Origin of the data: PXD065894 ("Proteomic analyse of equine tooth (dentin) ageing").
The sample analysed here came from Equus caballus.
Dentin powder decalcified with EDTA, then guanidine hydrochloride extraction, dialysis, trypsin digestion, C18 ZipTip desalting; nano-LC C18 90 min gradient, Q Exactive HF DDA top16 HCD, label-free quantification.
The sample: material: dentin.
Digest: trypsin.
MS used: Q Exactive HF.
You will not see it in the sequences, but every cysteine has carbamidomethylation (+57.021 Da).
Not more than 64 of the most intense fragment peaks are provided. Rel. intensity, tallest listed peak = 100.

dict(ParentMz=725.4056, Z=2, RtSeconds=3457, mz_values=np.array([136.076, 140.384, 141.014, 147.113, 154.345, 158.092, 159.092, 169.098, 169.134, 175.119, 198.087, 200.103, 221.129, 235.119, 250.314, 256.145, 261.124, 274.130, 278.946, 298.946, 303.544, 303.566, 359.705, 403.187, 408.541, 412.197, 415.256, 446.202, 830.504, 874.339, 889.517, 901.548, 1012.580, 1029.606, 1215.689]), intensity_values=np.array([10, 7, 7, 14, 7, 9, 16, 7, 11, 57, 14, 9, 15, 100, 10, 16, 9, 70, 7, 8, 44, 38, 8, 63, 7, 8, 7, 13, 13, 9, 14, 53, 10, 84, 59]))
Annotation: 235.119 is b2; 1029.606 is y9; 403.187 is b3-18; 1215.689 is y10; 175.119 is y1; 901.548 is y8; 159.092 is imm W; 830.504 is y7; 1012.580 is y9-17; 158.092 is y1-17; 200.103 is QA internal; 412.197 is PWQ internal
Candidate sequences:
1. HPWQASLQTLLR (90%)
Chemical formula: C66H104N20O17 | Mass error: +5.4 ppm | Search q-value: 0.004 | Observed mass: 1448.797 Da | Order not shown by the fragments: H1-P2, S6-L11